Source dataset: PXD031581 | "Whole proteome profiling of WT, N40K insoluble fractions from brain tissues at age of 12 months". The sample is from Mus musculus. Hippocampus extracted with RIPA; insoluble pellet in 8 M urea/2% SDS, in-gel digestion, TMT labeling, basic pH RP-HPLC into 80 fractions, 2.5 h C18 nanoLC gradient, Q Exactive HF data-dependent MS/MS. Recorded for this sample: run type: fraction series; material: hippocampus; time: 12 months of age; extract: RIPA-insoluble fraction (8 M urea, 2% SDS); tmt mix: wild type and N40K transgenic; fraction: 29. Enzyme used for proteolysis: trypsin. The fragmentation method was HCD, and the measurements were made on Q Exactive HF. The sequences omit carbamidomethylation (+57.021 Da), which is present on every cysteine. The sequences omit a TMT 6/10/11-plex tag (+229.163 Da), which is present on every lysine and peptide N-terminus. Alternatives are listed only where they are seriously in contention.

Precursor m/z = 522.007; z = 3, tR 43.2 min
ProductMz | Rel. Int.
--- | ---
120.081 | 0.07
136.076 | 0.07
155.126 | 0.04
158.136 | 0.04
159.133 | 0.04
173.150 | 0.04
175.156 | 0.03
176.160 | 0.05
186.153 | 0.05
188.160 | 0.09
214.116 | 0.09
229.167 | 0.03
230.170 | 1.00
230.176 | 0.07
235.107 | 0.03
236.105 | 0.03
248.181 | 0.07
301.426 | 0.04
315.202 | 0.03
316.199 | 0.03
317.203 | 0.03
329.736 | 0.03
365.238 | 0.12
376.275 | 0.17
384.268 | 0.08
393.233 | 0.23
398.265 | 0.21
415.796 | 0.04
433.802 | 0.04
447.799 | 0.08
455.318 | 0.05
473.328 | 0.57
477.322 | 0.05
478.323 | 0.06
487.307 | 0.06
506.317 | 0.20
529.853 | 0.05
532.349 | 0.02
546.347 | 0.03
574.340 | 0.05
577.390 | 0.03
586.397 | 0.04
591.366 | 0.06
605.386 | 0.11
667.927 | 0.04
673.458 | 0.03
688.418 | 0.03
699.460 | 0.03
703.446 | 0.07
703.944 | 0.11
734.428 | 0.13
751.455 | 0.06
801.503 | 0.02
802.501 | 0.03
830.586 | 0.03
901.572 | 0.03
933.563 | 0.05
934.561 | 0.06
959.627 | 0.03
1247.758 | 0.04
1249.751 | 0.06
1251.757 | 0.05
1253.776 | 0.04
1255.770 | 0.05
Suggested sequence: YLVEKPK (high)
Modifications: only the fixed ones
Monoisotopic mass: 1563.0005 Da
Share of listed intensity explained: 56%
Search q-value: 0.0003
Precursor neutral mass: 1562.999 Da
Stretches of unproven order: none
Peak identities:
136.076	Y immonium
230.170	tag ion
365.238	a1
376.275	y1
393.233	b1
415.796	y3(2+)
455.318	y2-H2O
473.328	y2
478.323	a2
506.317	b2
529.853	y5(2+)
546.347	b5(2+)
577.390	a3
586.397	y6(2+)
605.386	b3
699.460	internal LVEK
734.428	b4
830.586	y3
959.627	y4